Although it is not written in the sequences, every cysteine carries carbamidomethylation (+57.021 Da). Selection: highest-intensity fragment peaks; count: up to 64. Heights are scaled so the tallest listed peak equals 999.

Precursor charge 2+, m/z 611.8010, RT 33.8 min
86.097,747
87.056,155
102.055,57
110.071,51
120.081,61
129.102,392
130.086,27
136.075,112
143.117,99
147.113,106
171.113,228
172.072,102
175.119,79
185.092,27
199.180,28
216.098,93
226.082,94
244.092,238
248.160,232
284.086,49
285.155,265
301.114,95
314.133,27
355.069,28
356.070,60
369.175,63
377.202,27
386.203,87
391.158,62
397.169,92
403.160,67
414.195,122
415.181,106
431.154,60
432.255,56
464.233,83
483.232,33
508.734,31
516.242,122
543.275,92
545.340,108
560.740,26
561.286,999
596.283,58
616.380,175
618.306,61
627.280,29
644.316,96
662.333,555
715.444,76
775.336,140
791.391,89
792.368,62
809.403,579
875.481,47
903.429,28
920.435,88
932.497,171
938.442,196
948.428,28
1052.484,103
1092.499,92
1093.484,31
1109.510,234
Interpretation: LGNEFTPSETK [confident]
Mods: none; Precursor mass error: -0.2 ppm; Bond coverage: 10 of 10; Neutral mass: 1221.587 Da
Peak labels: 561.29 -> y5+; 86.10 -> imm(L/I); 809.40 -> y7+; 662.33 -> y6+; 129.10 -> y1-H2O+; 285.16 -> b3+; 244.09 -> NE internal; 1109.51 -> y10+; 248.16 -> y2+; 171.11 -> b2+; 938.44 -> y8+; 87.06 -> imm(N); 414.20 -> b4+; 415.18 -> TPSE internal; 147.11 -> y1+; 1052.48 -> y9+; 172.07 -> GN internal; 143.12 -> a2+; 301.11 -> GNE internal; 226.08 -> NE-H2O internal; 216.10 -> NE-CO internal; 543.28 -> y5-H2O+; 397.17 -> b4-NH3+; 791.39 -> y7-H2O+; 920.44 -> y8-H2O+; 386.20 -> a4+; 464.23 -> y4+; 391.16 -> NEF internal; 792.37 -> y7-NH3+; 120.08 -> imm(F); 102.06 -> imm(E); 185.09 -> PS internal; 314.13 -> PSE internal; 130.09 -> y1-NH3+; 377.20 -> y3+

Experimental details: Derived from Nasonia vitripennis. Enzymatic digestion was performed using trypsin. For these measurements the instrument was Q Exactive HF.